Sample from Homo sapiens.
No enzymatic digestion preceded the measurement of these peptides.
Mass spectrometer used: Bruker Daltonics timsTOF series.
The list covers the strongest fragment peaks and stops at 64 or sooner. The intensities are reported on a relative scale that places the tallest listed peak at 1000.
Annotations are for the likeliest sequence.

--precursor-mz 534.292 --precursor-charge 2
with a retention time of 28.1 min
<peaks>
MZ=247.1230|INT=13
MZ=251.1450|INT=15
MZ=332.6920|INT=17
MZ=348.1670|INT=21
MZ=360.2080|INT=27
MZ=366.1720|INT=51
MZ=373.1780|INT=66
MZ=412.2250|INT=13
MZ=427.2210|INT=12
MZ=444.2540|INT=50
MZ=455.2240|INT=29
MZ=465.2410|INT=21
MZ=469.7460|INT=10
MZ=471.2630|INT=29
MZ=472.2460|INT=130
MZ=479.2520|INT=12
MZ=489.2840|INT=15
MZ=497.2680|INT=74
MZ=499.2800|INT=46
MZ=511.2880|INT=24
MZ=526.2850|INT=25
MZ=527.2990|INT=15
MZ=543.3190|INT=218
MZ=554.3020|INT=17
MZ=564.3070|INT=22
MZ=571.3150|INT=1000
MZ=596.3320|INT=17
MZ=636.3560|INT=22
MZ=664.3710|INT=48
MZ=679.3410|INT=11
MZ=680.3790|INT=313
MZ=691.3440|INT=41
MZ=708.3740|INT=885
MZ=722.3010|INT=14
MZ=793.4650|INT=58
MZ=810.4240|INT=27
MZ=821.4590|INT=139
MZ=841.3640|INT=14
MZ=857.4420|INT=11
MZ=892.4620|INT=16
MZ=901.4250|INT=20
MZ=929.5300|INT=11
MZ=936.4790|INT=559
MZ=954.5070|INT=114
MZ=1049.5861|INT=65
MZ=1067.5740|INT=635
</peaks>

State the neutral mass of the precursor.
1066.569 Da, obtained as 2 × (m/z − 1.00728).

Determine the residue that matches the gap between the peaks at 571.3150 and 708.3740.
The peaks are 137.0590 apart, matching histidine (H) with residue mass 137.0589.

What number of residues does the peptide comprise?
A total of 9 residues.

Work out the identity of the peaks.
247.1230 [y2] | 360.2080 [y3] | 497.2680 [y4] | 596.3320 [y5] | 810.4240 [y7] | 373.1780 [b3] | 472.2460 [b4] | 571.3150 [b5] | 708.3740 [b6] | 821.4590 [b7] | 936.4790 [b8] | 479.2520 [y4-H2O] | 455.2240 [b4-NH3] | 691.3440 [b6-NH3] | 444.2540 [a4] | 543.3190 [a5] | 680.3790 [a6] | 793.4650 [a7] | 1067.5740 [prec] | 251.1450 [int. HL] | 366.1720 [int. HLD] | 465.2410 [int. VHLD]

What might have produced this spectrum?
TRDVVHLDL
How sure: confident
Runners-up: none close

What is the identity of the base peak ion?
mz=571.3150; ion=b5; description=the first 5 residues (TRDVV), charge 1+

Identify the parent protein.
Serine/threonine-protein kinase 17A (STK17A, Q9UEE5), residues 179 to 187.